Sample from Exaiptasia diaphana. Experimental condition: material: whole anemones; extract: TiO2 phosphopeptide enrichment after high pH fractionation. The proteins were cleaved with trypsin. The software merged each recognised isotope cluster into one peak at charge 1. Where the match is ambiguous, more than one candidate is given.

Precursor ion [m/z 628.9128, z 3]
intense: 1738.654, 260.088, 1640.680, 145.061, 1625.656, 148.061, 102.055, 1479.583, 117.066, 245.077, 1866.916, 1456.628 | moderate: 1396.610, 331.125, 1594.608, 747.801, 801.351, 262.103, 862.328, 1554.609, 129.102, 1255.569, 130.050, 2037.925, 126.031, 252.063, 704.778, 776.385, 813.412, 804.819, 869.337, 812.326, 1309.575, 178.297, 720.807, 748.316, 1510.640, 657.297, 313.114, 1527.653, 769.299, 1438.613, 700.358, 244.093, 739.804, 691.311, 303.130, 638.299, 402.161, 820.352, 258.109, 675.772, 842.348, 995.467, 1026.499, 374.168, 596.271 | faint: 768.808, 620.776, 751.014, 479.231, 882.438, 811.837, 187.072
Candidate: SGDAAENRPKS[Phospho]DADENE (prob. 99%)
Modified residues: phosphorylation on S11 | Formula: C69H110N23O37P | Calculated monoisotopic mass: 1883.7171 Da | Error: -0.3 ppm | Protein match: RRM domain-containing protein (A0A913YCW1) | Taxon: Exaiptasia diaphana | Stretches of unproven order: S1-G2, E6-R8, P9-K10, S11-D14
Fragment annotation: b3 (260.088), b2 (145.061), y14 (1625.656), y1 (148.061), imm. E (102.055), a2 (117.066), y2-NH3 (245.077), y13-H3PO4 (1456.628), b14-H3PO4 (1396.610), b4 (331.125), b14++ (747.801), b8 (801.351), y2 (262.103), y15-NH3++ (862.328), y13 (1554.609), y1-H2O (130.050), y14-NH3++ (804.819), b16++ (869.337), b15++ (812.326), b4-H2O (313.114), y14-H3PO4 (1527.653), y13-NH3++ (769.299), y2-H2O (244.093), a4 (303.130), b5 (402.161), b16-H3PO4++ (820.352), internal-DAA (258.109), b10 (1026.499), a5 (374.168), y13-H2O++ (768.808), internal-DA (187.072)